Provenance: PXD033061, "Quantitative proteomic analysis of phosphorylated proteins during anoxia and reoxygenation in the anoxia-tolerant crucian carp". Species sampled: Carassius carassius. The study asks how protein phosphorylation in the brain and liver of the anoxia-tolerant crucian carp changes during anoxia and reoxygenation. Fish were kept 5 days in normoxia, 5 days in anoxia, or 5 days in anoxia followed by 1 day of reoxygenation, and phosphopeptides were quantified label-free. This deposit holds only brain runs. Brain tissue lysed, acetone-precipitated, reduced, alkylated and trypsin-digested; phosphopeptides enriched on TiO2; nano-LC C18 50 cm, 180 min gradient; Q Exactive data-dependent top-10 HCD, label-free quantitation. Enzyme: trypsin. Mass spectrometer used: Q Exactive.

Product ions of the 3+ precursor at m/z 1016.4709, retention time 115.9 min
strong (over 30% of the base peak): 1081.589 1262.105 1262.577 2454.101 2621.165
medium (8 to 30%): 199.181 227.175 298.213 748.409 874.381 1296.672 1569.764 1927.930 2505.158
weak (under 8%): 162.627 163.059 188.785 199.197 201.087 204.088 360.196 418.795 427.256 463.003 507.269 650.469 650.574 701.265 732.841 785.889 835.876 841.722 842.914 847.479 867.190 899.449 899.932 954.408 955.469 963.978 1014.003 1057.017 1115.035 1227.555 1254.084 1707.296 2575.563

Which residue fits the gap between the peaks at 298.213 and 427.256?
Difference 129.043, in line with glutamate (E) (residue mass 129.043).

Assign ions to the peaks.
a2 199.181 | int AE 201.087 | b2 227.175 | b3 298.213 | y3 360.196 | b4 427.256 | y4 507.269 | y6 748.409 | y15++ 842.914 | y7 847.479 | y16++ 899.449 | y17-NH3++ 955.469 | y17++ 963.978 | y19++ 1057.017 | y9 1081.589 | y23-H3PO4++ 1262.105 | y22++ 1262.577 | y11 1296.672 | y14 1569.764 | y23 2621.165

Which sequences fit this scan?
IIAEPS[Phospho]EDSVELDSADSQPHVQLFANR - probable, 95%; alternatively IIAEPSEDS[Phospho]VELDSADSQPHVQLFANR - unlikely, 5%
The doubt is over which residue is modified.